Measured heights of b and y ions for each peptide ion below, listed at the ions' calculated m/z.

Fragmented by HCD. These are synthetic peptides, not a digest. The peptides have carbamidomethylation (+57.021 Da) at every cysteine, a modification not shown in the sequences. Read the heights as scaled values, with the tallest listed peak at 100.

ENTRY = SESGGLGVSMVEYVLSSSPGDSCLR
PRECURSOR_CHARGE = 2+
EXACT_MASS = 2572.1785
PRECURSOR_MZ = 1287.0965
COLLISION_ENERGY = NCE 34
# ProductMz, INTENSITY, label
175.12, 100, y1
217.08, 21, b2
288.20, 14, y2
535.27, 70, y4
804.37, 74, y7
891.40, 50, y8
978.43, 32, y9
1065.46, 70, y10
1178.55, 76, y11
1277.62, 35, y12
1440.68, 42, y13

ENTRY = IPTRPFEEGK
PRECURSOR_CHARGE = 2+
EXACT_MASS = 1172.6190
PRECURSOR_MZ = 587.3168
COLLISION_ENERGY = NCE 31
# ProductMz, INTENSITY, label
147.11, 76, y1
204.13, 65, y2
211.14, 10, b2
312.19, 1, b3
333.18, 17, y3
462.22, 6, y4
482.25, 6, y8 2+
514.26, 29, b9 2+
530.77, 100, y9 2+
706.34, 6, y6
712.41, 2, b6
841.46, 11, b7
862.44, 2, y7
963.49, 9, y8
970.50, 29, b8
1027.52, 8, b9
1060.54, 42, y9

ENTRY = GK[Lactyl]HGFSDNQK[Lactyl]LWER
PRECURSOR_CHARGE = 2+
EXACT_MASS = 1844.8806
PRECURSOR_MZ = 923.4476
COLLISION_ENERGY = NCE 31
# ProductMz, INTENSITY, label
175.12, 34, y1
258.14, 16, b2
304.16, 14, y2
395.20, 37, b3
452.23, 24, b4
490.24, 26, y3
522.23, 1, b9 2+
523.27, 1, y7 2+
599.29, 16, b5
603.32, 11, y4
686.33, 3, b6
697.84, 1, y10 2+
726.35, 1, y11 2+
771.87, 1, b12 2+
794.88, 100, y12 2+
801.35, 11, b7
803.44, 23, y5
836.39, 1, b13 2+
894.94, 5, y13 2+
931.50, 7, y6
1043.45, 6, b9
1045.54, 22, y7
1160.57, 10, y8
1243.57, 6, b10
1247.60, 38, y9
1356.65, 7, b11
1394.67, 15, y10
1451.69, 55, y11
1542.73, 1, b12
1588.75, 11, y12
1671.78, 1, b13

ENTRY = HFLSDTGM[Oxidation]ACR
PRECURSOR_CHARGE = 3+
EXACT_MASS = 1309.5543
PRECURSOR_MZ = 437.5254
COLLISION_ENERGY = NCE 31
# ProductMz, INTENSITY, label
175.12, 100, y1
203.60, 1, y3 2+
243.13, 13, b4 2+
285.13, 42, b2
300.64, 1, b5 2+
305.63, 6, y5 2+
351.17, 2, b6 2+
379.68, 1, b7 2+
398.22, 16, b3
406.19, 3, y3
453.19, 4, b8 2+
485.25, 12, b4
553.22, 1, y4
600.28, 20, b5
610.24, 13, y5
758.35, 14, b7
905.38, 1, b8

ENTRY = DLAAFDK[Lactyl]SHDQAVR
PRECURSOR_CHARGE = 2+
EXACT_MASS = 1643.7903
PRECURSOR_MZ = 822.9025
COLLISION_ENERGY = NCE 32
# ProductMz, INTENSITY, label
175.12, 38, y1
229.12, 97, b2
274.19, 8, y2
300.16, 100, b3
345.22, 9, y3
371.19, 43, b4
406.70, 1, y7 2+
473.28, 46, y4
506.76, 15, y8 2+
518.26, 12, b5
564.28, 12, y9 2+
588.31, 30, y5
637.81, 39, y10 2+
673.33, 36, y11 2+
686.31, 5, b12 2+
708.85, 50, y12 2+
725.37, 35, y6
765.39, 6, y13 2+
812.40, 53, y7
833.40, 12, b7
1012.52, 32, y8
1057.49, 3, b9
1127.54, 54, y9
1172.52, 7, b10
1274.61, 40, y10
1300.58, 2, b11
1345.65, 29, y11
1371.62, 3, b12
1416.69, 13, y12
1470.69, 8, b13

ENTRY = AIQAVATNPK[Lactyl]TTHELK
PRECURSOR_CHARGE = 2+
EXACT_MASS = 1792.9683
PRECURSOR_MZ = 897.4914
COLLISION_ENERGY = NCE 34
# ProductMz, INTENSITY, label
147.11, 62, y1
185.13, 24, b2
313.19, 92, b3
384.22, 94, b4
483.29, 24, b5
526.30, 22, y4
554.33, 17, b6
627.35, 23, y5
728.39, 27, y6
1025.56, 100, y8
1139.61, 30, y9
1240.65, 51, y10
1311.69, 99, y11
1410.76, 43, y12
1481.80, 31, y13